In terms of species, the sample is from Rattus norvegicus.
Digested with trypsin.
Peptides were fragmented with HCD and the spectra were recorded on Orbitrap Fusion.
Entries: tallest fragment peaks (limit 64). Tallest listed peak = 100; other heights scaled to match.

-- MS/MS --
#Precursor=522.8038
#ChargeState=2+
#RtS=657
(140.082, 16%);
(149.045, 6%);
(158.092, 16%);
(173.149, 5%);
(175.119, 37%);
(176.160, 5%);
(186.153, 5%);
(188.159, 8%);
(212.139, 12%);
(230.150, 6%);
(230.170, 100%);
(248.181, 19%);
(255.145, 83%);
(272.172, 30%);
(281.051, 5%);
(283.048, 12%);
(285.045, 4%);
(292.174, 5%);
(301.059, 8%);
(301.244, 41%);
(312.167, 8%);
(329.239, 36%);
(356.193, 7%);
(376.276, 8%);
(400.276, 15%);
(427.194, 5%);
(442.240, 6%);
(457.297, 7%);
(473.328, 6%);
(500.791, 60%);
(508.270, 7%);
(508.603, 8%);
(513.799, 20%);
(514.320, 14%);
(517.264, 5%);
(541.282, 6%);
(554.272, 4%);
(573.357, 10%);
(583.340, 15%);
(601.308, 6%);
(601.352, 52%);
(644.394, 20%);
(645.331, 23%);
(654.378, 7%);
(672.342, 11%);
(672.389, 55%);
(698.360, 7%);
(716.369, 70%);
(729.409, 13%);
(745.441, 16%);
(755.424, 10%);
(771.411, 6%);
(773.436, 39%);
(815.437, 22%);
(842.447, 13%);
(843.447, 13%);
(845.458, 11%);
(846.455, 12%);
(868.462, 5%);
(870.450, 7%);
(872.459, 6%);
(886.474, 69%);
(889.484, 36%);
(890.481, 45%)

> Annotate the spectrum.
158.092: y1-NH3+; 175.119: y1+; 230.170: cleaved tag; 255.145: y2-NH3+; 272.172: y2+; 301.244: a1+; 329.239: b1+; 356.193: y3-NH3+; 400.276: b2+; 457.297: b3+; 513.799: precursor-H2O++; 514.320: b4+; 573.357: a5+; 583.340: b5-H2O+; 601.352: b5+; 644.394: a6+; 645.331: y7+; 654.378: b6-H2O+; 672.389: b6+; 698.360: y8-H2O+; 716.369: y8+; 745.441: a7+; 755.424: b7-H2O+; 773.436: b7+

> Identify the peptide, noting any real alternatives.
[TMT6plex]-VAGGSATPR (confidence 99%)

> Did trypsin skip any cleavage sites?
There are none.